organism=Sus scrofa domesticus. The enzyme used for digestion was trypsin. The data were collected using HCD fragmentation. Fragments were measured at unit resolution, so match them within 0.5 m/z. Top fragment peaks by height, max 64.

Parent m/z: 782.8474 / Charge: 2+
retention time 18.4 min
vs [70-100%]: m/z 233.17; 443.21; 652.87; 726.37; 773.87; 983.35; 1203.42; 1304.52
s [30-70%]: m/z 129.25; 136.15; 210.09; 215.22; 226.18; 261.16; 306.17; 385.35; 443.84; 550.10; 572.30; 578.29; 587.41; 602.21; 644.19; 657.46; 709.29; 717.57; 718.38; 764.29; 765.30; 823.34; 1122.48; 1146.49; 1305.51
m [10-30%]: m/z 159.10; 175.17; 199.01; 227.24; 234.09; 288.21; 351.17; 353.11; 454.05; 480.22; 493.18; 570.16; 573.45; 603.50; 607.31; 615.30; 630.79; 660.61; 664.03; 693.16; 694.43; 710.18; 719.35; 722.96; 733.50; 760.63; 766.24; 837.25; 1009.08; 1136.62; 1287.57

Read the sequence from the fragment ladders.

The precursor sits at m/z 782.8474 with charge 2+, so the neutral mass is 1563.680 Da.

y series from the C-terminal end, starting value H2O + H+ (19.018):
y2 306.17: +287.15 = possibly M + R, or T + W (order not shown)
y3 443.21: +137.04 = H
y4 572.30: +129.09 = E
y5 709.29: +136.99 = H
y6 823.34: +114.05 = N
y7 983.35: +160.01 = C(+57.02)
y8 1146.49: +163.14 = Y
y9 1203.42: +56.93 = G
y10 1304.52: +101.10 = T
Subtracting the last y ion from MH+: 260.17 = possibly E + M, or F + L/I, or L/I + M(+15.99), or P + Y (order not shown)

b series read N-terminus first; origin at a proton (1.007):
b2 261.16: +260.15 = possibly E + M, or F + L/I, or L/I + M(+15.99), or P + Y (order not shown)
b ion 1122.48: +861.32 = a gap that this step does not resolve
Interval from the last b ion to the full peptide (MH+ less H2O): 424.20 = a gap that this step does not resolve

The steps fix [260.15 Da]TGYC[Carbamidomethyl]NHEH[287.15 Da], where a mass stands for residues that they leave open.

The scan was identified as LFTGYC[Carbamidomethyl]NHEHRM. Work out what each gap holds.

- LF: calculated 260.152, observed 260.15
- RM: calculated 287.142, observed 287.15
Whole peptide: calculated 1563.671 Da, measured 1563.680.

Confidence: high, 99%
Explained peaks: 306.17 y2, 443.21 y3, 572.30 y4, 709.29 y5, 823.34 y6, 983.35 y7, 1146.49 y8, 1203.42 y9, 602.21 y9^2, 1304.52 y10, 652.87 y10^2, 726.37 y11^2, 261.16 b2, 1122.48 b9, 288.21 y2-18, 1287.57 y10-17, 233.17 a2, 773.87 p-18^2, 136.15 immonium Y, 710.18 y5 isotope, 1305.51 y10 isotope